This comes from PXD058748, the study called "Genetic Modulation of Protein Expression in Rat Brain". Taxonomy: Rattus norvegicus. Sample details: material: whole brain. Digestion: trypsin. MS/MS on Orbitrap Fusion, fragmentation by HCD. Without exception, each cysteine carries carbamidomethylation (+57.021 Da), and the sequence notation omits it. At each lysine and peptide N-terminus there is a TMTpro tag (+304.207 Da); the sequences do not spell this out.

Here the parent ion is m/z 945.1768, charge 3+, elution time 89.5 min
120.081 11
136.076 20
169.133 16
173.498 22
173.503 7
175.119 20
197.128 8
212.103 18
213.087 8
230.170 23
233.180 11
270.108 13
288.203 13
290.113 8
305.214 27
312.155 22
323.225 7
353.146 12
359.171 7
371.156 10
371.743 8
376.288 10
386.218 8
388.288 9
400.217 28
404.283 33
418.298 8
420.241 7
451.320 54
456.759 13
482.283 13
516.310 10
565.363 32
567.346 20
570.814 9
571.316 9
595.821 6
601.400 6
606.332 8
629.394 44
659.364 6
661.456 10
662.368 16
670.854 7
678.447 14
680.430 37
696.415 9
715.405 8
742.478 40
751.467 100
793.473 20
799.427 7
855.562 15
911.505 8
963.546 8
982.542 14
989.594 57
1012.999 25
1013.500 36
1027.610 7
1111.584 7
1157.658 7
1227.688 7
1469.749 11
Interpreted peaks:
451.320  y1
565.363  y2
678.447  y3
793.473  y4
989.594  y6
404.283  b1
567.346  b2
680.430  b3
751.467  b4
963.546  b6
376.288  a1
270.108  PDG internal
312.155  PVD internal
371.156  PDGT internal
136.076  immonium Y
305.214  intact tag
Interpretation: VYLAPDGTSSEYGSIPVDINK
Estimated probability: 99%
Close rivals: n/a
Precursor mass error: +1.5 ppm
Share of listed intensity explained: 44%
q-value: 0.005
Stretches of unproven order: P5-D6, G7-I15, P16-V17